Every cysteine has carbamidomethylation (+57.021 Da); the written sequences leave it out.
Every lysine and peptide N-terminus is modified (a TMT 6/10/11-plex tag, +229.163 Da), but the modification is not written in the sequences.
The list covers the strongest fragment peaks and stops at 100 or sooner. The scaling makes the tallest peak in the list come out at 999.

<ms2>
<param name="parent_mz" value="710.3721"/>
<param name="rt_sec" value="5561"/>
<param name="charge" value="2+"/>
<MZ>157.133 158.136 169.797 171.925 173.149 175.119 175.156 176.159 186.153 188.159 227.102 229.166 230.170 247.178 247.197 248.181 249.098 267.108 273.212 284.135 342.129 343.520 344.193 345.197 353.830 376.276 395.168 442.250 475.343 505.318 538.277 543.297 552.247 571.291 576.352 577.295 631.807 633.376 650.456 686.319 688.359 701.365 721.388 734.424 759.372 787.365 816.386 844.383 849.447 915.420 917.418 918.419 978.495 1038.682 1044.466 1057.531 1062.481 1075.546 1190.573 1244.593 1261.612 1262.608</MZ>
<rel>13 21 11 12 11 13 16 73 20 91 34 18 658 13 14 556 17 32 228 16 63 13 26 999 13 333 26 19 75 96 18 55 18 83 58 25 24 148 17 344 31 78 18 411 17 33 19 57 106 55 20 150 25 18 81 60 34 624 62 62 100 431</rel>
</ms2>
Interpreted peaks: {"227.102": "int PE", "230.170": "tag ion", "342.129": "int PED", "345.197": "b1+", "376.276": "y1+", "442.250": "b2+", "505.318": "y2+", "538.277": "y8++", "543.297": "a3+", "571.291": "b3+", "576.352": "y3+", "633.376": "y4+", "686.319": "b4+", "701.365": "precursor-H2O++", "734.424": "y5+", "759.372": "a5+", "787.365": "b5+", "844.383": "b6+", "849.447": "y6+", "915.420": "b7+", "978.495": "y7+", "1044.466": "b8+", "1057.531": "y8-H2O+", "1075.546": "y8+"}
Candidate: DPEDTGAEK
ID confidence: 99%
Runners-up: none in contention
Elemental formula: C54[13C]8H100N12[15N]2O23; Calculated monoisotopic mass: 1418.7295 Da; Error: +0.1 ppm; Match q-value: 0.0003; Species: Homo sapiens; Observed mass: 1418.730 Da

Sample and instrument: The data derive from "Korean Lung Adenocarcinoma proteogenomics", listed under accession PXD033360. Species: Homo sapiens. Sample details: material: lung tissue; clinical group: never-smoker lung adenocarcinoma without EGFR or ALK alteration; extract: tryptic peptides, high-pH reversed-phase fraction, global proteome; fraction: 23. Peptides were generated by digestion with trypsin. Spectra from Q Exactive, fragmentation method HCD.